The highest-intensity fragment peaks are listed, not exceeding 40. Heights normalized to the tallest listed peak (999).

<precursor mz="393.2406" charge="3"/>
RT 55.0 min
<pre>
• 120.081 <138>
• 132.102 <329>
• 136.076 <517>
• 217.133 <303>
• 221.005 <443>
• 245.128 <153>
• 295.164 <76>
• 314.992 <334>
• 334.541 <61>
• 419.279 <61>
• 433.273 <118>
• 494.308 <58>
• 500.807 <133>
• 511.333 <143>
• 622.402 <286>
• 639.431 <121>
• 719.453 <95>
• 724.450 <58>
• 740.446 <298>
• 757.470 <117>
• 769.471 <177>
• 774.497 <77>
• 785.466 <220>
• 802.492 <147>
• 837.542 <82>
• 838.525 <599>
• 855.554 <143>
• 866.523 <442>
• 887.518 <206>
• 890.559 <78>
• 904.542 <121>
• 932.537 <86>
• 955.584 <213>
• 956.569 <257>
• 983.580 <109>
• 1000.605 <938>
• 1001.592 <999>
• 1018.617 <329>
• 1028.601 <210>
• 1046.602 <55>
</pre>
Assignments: 132.10 (y1 +L) | 295.16 (y2 +Y) | 511.33 (b4) | 639.43 (b5 +K) | 1046.60 (b8 +PFY) | 494.31 (b4-NH3) | 622.40 (b5-NH3) | 719.45 (b6-NH3) | 866.52 (b7-NH3) | 433.27 (b7-H2O^2) | 1028.60 (b8-H2O) | 1018.62 (a8) | 120.08 (immonium F) | 136.08 (immonium Y)
Proposed sequence: QLRLKPFYL
Certainty: 99%
Other possibilities: n/a
Chemical formula: C58H92N14O12; Calculated monoisotopic mass: 1176.7019 Da; Precursor mass error: -1.6 ppm; Explained intensity: 31%; Backbone bonds with an ion: 4 of 8; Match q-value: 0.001; From protein: Cyclic GMP-AMP synthase (CGAS, Q8N884); Order taken from the database: Q1-L4, P6-F7

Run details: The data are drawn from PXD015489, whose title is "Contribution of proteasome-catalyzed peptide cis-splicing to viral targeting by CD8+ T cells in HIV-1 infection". The sample derives from Homo sapiens. No protease step here; the peptides were measured undigested. Acquisition instrument: Orbitrap Fusion Lumos.